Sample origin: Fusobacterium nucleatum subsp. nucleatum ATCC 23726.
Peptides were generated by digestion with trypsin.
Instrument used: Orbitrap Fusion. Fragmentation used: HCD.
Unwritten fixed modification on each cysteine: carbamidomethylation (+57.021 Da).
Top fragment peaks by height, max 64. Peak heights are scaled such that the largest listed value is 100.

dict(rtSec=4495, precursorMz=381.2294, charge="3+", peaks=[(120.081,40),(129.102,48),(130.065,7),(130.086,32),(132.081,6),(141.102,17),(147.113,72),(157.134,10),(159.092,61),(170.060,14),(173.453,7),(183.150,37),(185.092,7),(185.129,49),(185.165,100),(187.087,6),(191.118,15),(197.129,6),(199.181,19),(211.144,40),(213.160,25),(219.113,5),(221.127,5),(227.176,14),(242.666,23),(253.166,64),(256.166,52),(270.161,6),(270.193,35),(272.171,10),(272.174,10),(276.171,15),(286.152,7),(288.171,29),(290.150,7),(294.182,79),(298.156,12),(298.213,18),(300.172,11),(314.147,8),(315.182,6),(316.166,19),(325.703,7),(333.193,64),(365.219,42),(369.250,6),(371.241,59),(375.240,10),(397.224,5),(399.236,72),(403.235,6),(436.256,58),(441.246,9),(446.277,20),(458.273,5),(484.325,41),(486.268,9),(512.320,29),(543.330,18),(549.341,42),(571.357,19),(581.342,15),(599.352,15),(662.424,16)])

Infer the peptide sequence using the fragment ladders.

The precursor is at m/z 381.2294, its charge is 3+, and its neutral mass is 1140.666 Da.

y ladder (C-terminus first), start = water + proton (19.018):
y1 147.113: +128.095 = K
y2 333.193: +186.080 = W
y3 446.277: +113.084 = L/I
y4 543.330: +97.053 = P
Delta mass, final y ion to intact peptide (MH+): 598.34 = an unassigned stretch

The b series goes from the N-terminus, and its starting value is a proton (1.007):
b2 270.193: +269.186 = a gap, perhaps L/I + R
b3 399.236: +129.043 = E
b4 512.320: +113.084 = L/I
b5 599.352: +87.032 = S

Putting the steps together: [269.186 Da]ELSPLWK. This is not a full sequence. L stands for leucine or isoleucine, which have the same mass.

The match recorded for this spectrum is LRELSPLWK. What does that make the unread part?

269.186 Da is LR, whose residues add up to 269.185.
Peptide mass: 1140.666 Da (calculated).

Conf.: firm, 99%
Matched peaks: 147.113: y1, 333.193: y2, 446.277: y3, 543.330: y4, 272.171: y4(2+), 270.193: b2, 399.236: b3, 512.320: b4, 599.352: b5, 129.102: y1-H2O, 130.086: y1-NH3, 315.182: y2-H2O, 316.166: y2-NH3, 253.166: b2-NH3, 191.118: b3-H2O(2+), 581.342: b5-H2O, 371.241: a3, 484.325: a4, 571.357: a5, 397.224: int PLW, 486.268: int RELS, 159.092: immonium W
Probably co-isolated: VLIAAFK (2+, m/z 381.25): 213.160: b2, 294.182: y2, 365.219: y3, 436.256: y4, 549.341: y5, 662.424: y6